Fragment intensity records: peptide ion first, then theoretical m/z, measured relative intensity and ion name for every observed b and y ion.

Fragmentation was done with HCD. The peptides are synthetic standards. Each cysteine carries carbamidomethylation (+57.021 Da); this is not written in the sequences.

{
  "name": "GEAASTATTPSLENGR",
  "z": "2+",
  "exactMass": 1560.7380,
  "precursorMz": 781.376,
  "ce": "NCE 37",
  "data": [[175.119,9.1,"y1+"],[187.071,53.7,"b2+"],[232.140,6.0,"y2+"],[258.108,60.4,"b3+"],[329.146,11.7,"b4+"],[346.183,18.7,"y3+"],[416.178,1.8,"b5+"],[437.225,1.5,"y8++"],[475.226,7.0,"y4+"],[588.310,5.3,"y5+"],[675.342,6.8,"y6+"],[772.395,100.0,"y7+"],[873.442,27.6,"y8+"],[974.490,59.9,"y9+"],[1045.527,45.8,"y10+"],[1146.575,28.6,"y11+"],[1216.569,1.3,"b13+"],[1233.607,34.6,"y12+"],[1304.644,6.0,"y13+"],[1375.681,2.2,"y14+"]]
}

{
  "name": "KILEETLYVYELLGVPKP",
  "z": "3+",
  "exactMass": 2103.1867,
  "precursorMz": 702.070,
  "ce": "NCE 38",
  "data": [[116.071,25.2,"y1+"],[171.113,5.7,"y3++"],[244.166,18.1,"y2+"],[341.218,100.0,"y3+"],[440.287,6.3,"y4+"],[484.313,6.8,"b4+"],[497.308,38.2,"y5+"],[610.392,20.8,"y6+"],[613.356,8.5,"b5+"],[714.403,16.6,"b6+"],[723.476,10.0,"y7+"],[827.487,40.7,"b7+"],[852.519,8.1,"y8+"],[990.551,46.1,"b8+"],[1015.582,14.2,"y9+"],[1089.619,43.9,"b9+"],[1381.725,7.3,"b11+"]]
}

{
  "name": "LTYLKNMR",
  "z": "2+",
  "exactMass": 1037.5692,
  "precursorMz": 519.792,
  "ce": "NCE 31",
  "data": [[175.119,14.2,"y1+"],[215.139,28.5,"b2+"],[274.652,5.7,"y4++"],[306.159,5.3,"y2+"],[331.194,13.1,"y5++"],[378.202,8.2,"b3+"],[412.726,69.2,"y6++"],[420.202,34.0,"y3+"],[463.250,78.8,"y7++"],[548.297,96.4,"y4+"],[661.381,90.1,"y5+"],[824.445,100.0,"y6+"],[864.465,1.0,"b7+"],[925.492,29.5,"y7+"]]
}

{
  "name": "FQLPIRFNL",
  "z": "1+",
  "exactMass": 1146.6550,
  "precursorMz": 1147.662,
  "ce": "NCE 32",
  "data": [[276.134,80.6,"b2+"],[389.218,45.5,"b3+"],[549.314,21.6,"y4+"],[755.456,100.0,"b6+"],[759.451,62.0,"y6+"],[902.525,25.5,"b7+"],[1016.568,45.7,"b8+"]]
}

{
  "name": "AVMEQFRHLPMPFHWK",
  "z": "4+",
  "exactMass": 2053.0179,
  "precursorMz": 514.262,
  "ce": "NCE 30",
  "data": [[147.113,22.0,"y1+"],[171.113,34.3,"b2+"],[333.192,18.6,"y2+"],[357.690,19.2,"y5++"],[470.251,11.9,"y3+"],[471.736,80.5,"y7++"],[500.245,9.9,"b8++"],[528.278,2.8,"y8++"],[556.787,10.4,"b9++"],[584.965,3.5,"y13+++"],[605.313,4.1,"b10++"],[617.319,7.8,"y4+"],[628.645,59.9,"y14+++"],[661.668,10.7,"y15+++"],[714.372,85.5,"y5+"],[812.422,16.9,"y12++"],[845.413,10.4,"y6+"],[876.943,14.8,"y13++"],[942.463,100.0,"y14++"],[942.465,100.0,"y7+"],[999.483,3.4,"b8+"]]
}

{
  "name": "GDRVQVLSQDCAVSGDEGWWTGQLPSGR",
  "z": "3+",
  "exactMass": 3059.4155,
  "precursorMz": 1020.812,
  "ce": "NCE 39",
  "data": [[175.119,26.4,"y1+"],[232.140,7.7,"y2+"],[319.172,6.0,"y3+"],[329.157,12.7,"b3+"],[416.225,100.0,"y4+"],[428.238,5.1,"b8++"],[529.309,26.3,"y5+"],[556.284,16.5,"b5+"],[655.352,29.7,"b6+"],[714.389,43.5,"y7+"],[768.436,28.9,"b7+"],[815.437,48.2,"y8+"],[855.468,9.9,"b8+"],[983.527,11.2,"b9+"],[1001.516,44.2,"y9+"],[1098.554,35.9,"b10+"],[1187.596,8.3,"y10+"],[1244.617,22.2,"y11+"],[1258.584,4.2,"b11+"],[1329.622,8.8,"b12+"],[1373.660,10.0,"y12+"],[1428.690,7.4,"b13+"],[1545.708,8.2,"y14+"],[1632.740,18.7,"y15+"],[1687.770,6.2,"b16+"]]
}

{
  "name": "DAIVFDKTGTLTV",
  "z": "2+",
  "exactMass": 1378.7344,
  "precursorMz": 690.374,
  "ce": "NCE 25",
  "data": [[118.086,3.8,"y1+"],[187.071,19.4,"b2+"],[219.134,38.5,"y2+"],[300.155,100.0,"b3+"],[332.218,2.9,"y3+"],[399.224,36.1,"b4+"],[524.769,1.8,"b10++"],[540.800,2.4,"y10++"],[546.292,6.6,"b5+"],[581.311,1.8,"b11++"],[591.335,2.4,"y6+"],[597.342,3.4,"y11++"],[631.835,10.4,"b12++"],[661.319,2.2,"b6+"],[719.430,6.1,"y7+"],[834.457,25.5,"y8+"],[890.462,2.0,"b8+"],[947.483,2.8,"b9+"],[981.525,80.2,"y9+"],[1048.531,9.1,"b10+"],[1080.594,50.2,"y10+"],[1161.615,11.7,"b11+"],[1193.678,1.5,"y11+"],[1262.663,1.6,"b12+"]]
}

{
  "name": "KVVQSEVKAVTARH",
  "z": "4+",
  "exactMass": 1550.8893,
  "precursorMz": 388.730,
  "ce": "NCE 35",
  "data": [[156.077,48.1,"y1+"],[192.111,3.8,"y3++"],[195.115,3.8,"y5+++"],[228.171,22.8,"b2+"],[242.635,15.2,"y4++"],[261.493,2.1,"y7+++"],[292.169,6.0,"y5++"],[294.515,10.0,"y8+++"],[312.178,13.7,"y2+"],[327.239,24.3,"b3+"],[327.688,9.3,"y6++"],[366.540,2.0,"y10+++"],[383.215,55.1,"y3+"],[391.735,48.0,"y7++"],[409.226,0.8,"y11+++"],[441.269,19.3,"y8++"],[455.298,5.3,"b4+"],[484.263,98.0,"y4+"],[505.791,3.7,"y9++"],[534.824,0.9,"b10++"],[542.330,4.5,"b5+"],[549.307,28.0,"y10++"],[583.331,52.3,"y5+"],[613.336,17.3,"y11++"],[654.368,100.0,"y6+"],[662.870,9.6,"y12++"],[671.372,6.2,"b6+"],[770.441,5.9,"b7+"],[782.463,23.7,"y7+"],[881.532,6.7,"y8+"],[898.536,0.9,"b8+"],[1010.574,1.8,"y9+"],[1097.606,1.8,"y10+"]]
}

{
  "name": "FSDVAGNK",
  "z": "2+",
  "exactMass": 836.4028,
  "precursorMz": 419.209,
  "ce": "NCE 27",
  "data": [[147.113,4.7,"y1+"],[235.108,25.7,"b2+"],[261.156,6.4,"y2+"],[318.177,19.9,"y3+"],[350.135,14.8,"b3+"],[389.214,39.6,"y4+"],[488.283,23.1,"y5+"],[520.240,1.4,"b5+"],[603.310,79.7,"y6+"],[690.342,100.0,"y7+"]]
}